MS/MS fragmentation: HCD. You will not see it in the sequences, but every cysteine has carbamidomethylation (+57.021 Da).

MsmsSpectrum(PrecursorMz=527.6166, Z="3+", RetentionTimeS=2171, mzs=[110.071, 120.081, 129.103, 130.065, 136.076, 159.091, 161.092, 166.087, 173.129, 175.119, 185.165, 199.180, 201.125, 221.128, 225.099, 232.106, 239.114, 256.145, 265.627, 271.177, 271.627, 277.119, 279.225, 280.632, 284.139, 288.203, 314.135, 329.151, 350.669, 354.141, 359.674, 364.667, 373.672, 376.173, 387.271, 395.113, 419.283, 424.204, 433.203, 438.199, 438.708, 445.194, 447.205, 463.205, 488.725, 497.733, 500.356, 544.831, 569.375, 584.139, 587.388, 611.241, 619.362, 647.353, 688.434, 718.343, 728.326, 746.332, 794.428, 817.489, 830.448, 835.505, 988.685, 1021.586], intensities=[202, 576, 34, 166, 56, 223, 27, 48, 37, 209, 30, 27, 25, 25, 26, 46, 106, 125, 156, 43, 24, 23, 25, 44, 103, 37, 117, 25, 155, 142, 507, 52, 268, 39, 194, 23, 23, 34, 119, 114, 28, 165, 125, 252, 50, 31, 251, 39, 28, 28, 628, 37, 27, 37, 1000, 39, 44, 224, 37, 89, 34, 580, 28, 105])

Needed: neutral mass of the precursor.
In daltons, 1579.828, from (m/z − 1.00728) × 3.

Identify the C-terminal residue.
It is arginine (R).

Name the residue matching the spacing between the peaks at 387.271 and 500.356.
The peaks are 113.085 apart, matching leucine or isoleucine (L/I) with residue mass 113.084.

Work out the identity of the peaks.
mz,ion
110.071,immonium H
120.081,immonium F
159.091,immonium W
173.129,internal SL-CO
175.119,y1
201.125,internal SL
225.099,internal HS
232.106,b4++
239.114,b2
256.145,internal PW-CO
271.177,y2-NH3
271.627,b5-H2O++
280.632,b5++
284.139,internal PW
288.203,y2
364.667,b6-H2O++
373.672,b6++
376.173,b3
387.271,y3
438.199,b7-H2O++
445.194,b4-H2O
447.205,b7++
463.205,b4
488.725,b8-H2O++
497.733,b8++
500.356,y4
569.375,y5-H2O
587.388,y5
688.434,y6
718.343,a6
728.326,b6-H2O
746.332,b6
817.489,y7-H2O
835.505,y7
1021.586,y8

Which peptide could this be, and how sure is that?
{"HTHSPWFTSLVLR": "99%"}

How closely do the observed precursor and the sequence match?
Theoretical m/z = 527.6159, thus error = +1.3 ppm.

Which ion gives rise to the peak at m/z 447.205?
m/z 447.205 corresponds to b7++, i.e. the first 7 residues (HTHSPWF), charge 2+.

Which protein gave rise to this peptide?
Lipase maturation factor 2 (LMF2, Q9BU23), residues 516 to 528.